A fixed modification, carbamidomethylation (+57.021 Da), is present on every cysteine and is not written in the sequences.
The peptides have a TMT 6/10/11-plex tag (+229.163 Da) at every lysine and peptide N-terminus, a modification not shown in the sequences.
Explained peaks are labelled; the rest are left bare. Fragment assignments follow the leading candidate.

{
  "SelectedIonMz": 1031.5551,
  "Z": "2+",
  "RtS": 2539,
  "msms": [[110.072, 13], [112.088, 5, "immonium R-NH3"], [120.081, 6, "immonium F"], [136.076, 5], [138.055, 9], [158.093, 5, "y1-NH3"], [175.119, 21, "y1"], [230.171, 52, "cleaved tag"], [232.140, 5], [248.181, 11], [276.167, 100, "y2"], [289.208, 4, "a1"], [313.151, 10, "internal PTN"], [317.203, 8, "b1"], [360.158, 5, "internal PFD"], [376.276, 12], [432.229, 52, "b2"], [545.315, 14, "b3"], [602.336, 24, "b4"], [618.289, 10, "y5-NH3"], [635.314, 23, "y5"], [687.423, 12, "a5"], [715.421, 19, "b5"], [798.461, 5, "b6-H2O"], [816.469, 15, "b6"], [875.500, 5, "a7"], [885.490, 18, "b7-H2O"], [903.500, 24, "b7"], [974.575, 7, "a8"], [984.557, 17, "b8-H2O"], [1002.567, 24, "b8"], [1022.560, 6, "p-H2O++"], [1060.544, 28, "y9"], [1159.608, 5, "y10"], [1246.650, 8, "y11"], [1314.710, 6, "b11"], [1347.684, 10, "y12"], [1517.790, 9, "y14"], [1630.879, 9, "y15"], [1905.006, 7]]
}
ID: SDLGLTSVPTNIPFDTR (prob. 99%)
PTMs: only the fixed ones
Intensity explained: 90%
Taxon: Homo sapiens
Specificity: one end was not made by the enzyme

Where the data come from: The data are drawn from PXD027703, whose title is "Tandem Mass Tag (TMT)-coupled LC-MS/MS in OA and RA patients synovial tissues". Sample species: Homo sapiens. Sample details: run type: fraction series; material: synovial tissue; mixed groups: rheumatoid arthritis pools and osteoarthritis pools; extract: high pH reversed-phase peptide fraction. Peptides were generated by digestion with trypsin. Mass spectrometer Q Exactive, fragmentation HCD.